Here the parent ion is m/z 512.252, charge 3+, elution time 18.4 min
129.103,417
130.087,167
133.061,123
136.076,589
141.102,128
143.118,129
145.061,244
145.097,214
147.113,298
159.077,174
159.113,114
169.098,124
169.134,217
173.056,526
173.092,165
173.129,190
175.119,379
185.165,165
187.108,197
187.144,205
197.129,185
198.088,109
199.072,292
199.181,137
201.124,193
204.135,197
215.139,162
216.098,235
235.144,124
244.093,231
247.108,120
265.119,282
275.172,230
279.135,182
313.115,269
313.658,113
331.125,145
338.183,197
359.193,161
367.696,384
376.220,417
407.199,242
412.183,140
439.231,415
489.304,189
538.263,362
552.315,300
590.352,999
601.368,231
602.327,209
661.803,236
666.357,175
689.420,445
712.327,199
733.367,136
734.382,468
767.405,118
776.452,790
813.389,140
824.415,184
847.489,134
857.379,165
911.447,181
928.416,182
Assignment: TAAHC(cam)INTNLTYR 95%
PTMs: carbamidomethylation on C5 | Monoisotopic mass: 1533.7358 Da | Explained intensity: 16% | Measured neutral mass: 1533.734 Da | Cleavage: one end was not made by the enzyme | Order not shown by the fragments: T1-A2, A3-N7
Peak identities: 136.076 Imm-Y, 145.097 a2, 173.092 b2, 175.119 y1, 338.183 y2, 439.231 y3, 552.315 y4, 666.357 y5, 767.405 y6

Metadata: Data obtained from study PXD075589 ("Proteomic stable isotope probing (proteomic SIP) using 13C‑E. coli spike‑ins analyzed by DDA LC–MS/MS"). Sample conditions: organism: mouse gut microbiome with Escherichia coli spike-in; material: feces peptides spiked with E. coli peptides; treatment: 13C-labeled E. coli peptide spike-in; dose: 2 atom% 13C. Proteins were cut into peptides with trypsin. MS2 spectra: HCD, acquired on Orbitrap Fusion.